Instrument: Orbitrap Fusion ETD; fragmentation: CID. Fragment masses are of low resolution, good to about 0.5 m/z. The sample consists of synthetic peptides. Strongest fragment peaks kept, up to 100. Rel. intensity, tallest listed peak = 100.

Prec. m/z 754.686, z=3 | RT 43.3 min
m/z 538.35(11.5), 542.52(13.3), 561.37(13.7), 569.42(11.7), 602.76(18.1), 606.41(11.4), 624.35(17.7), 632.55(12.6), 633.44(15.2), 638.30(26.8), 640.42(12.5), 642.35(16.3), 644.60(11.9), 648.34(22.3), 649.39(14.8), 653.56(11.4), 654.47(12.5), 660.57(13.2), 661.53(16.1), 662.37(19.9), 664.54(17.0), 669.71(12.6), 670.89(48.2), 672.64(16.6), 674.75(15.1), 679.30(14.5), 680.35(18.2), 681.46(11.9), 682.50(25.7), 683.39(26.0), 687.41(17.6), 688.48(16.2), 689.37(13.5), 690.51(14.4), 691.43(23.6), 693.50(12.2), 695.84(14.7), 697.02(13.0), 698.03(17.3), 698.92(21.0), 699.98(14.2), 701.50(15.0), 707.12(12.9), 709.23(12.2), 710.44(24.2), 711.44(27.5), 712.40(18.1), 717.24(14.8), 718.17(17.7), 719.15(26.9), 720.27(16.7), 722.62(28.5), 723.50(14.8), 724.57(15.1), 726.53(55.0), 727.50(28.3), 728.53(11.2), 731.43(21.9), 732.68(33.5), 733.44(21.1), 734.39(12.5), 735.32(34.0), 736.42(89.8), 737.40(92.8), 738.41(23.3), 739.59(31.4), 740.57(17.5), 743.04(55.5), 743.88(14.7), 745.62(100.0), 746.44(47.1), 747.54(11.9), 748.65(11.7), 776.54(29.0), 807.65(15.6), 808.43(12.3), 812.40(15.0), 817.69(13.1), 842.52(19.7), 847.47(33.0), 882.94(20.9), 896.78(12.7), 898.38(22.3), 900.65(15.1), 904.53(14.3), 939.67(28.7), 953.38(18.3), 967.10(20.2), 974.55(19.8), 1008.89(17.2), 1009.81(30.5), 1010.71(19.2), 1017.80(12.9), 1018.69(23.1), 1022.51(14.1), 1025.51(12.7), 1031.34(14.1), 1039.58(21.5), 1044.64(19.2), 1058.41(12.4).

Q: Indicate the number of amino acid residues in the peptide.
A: Number of residues: 22.

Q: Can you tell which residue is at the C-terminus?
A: Arginine (R)

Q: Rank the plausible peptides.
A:
- ALEAALAAGLHDAC[+57.0215]YSSDEAAR, near certain, 99%

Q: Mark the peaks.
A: y5 = 561.37; b6 = 569.42; b7 = 640.42; y6 = 648.34; y12^2 = 691.43; b8 = 711.44; y7 = 735.32; y14^2 = 776.54; y16^2 = 847.47; y8 = 898.38; y18^2 = 939.67; b11 = 1018.69; b21^2 = 1044.64; y9 = 1058.41

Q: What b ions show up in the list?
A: b6, b7, b8, b11 and b21.

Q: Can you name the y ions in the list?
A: y5, y6, y7, y8, y9, y12, y14, y16 and y18.